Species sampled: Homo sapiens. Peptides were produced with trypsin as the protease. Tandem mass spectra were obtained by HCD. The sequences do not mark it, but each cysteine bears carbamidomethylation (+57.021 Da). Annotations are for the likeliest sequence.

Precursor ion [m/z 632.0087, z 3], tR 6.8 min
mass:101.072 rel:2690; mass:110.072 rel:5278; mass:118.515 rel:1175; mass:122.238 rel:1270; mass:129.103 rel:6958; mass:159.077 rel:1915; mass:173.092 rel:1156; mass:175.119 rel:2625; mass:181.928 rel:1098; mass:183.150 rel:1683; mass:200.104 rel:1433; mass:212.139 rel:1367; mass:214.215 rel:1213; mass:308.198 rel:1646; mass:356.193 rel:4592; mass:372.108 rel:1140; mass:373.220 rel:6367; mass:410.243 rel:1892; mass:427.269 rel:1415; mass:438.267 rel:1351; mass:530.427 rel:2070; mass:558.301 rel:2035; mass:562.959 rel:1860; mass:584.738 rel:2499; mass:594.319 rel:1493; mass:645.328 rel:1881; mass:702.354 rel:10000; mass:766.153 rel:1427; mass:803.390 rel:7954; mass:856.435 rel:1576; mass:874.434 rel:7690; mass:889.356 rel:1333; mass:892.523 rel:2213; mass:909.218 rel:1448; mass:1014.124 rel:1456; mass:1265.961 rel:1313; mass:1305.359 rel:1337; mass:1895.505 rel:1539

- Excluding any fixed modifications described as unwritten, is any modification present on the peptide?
  No.

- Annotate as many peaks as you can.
  101.07 = immonium Q | 159.08 = internal-SA | 173.09 = internal-AT | 175.12 = y1 | 200.10 = internal-AQ | 308.20 = internal-PPL | 356.19 = y3-NH3 | 373.22 = y3 | 410.24 = b4-NH3 | 427.27 = b4 | 558.30 = y5 | 645.33 = y6 | 702.35 = y7 | 803.39 = y8 | 856.44 = y9-H2O | 874.43 = y9 | 892.52 = b9

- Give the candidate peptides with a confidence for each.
  KVAQPPLSAQATGSGQPTR (confident, 99%)

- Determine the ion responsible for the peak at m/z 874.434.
  m/z 874.434, ion y9, the last 9 residues (ATGSGQPTR), charge 1+.

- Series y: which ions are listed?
  y1, y3, y5, y6, y7, y8 and y9.